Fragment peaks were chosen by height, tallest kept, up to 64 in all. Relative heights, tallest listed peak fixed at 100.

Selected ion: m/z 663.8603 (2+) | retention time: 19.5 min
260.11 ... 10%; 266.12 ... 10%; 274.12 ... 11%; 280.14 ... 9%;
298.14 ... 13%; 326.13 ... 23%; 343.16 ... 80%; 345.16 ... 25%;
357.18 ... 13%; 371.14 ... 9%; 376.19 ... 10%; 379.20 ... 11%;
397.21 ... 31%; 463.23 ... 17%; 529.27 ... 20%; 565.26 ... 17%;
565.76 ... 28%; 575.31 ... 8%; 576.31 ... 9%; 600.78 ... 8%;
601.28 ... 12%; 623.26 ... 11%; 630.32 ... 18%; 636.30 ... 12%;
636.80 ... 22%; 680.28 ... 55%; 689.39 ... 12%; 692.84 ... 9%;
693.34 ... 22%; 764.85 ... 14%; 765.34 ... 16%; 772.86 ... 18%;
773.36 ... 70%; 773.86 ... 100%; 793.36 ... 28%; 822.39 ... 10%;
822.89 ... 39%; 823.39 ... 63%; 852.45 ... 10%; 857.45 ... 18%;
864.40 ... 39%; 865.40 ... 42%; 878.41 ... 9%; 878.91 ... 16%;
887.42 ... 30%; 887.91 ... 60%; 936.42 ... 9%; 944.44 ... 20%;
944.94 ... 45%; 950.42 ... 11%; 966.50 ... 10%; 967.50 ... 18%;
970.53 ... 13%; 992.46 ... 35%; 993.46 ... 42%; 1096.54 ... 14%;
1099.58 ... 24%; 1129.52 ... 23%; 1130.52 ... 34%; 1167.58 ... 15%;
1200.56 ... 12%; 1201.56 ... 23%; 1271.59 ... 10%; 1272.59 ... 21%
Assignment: VQELNLTPEQR
Match confidence: 65%
Ions assigned: b3+ 357.18, y4+ 529.27, y5+ 630.32, y7+ 857.45, y8+ 970.53, y9+ 1099.58

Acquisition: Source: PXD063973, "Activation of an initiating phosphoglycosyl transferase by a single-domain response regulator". Sample origin: Myxococcus xanthus DK 1622. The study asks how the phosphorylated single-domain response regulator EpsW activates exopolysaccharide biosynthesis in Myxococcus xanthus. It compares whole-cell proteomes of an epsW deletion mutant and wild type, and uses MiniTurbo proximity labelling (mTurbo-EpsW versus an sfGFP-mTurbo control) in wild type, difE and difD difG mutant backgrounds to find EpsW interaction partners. The sample: strain: DK1622 background; material: cells. Protease used: trypsin. For these measurements the instrument was Orbitrap Exploris 480 and fragmentation was done by HCD.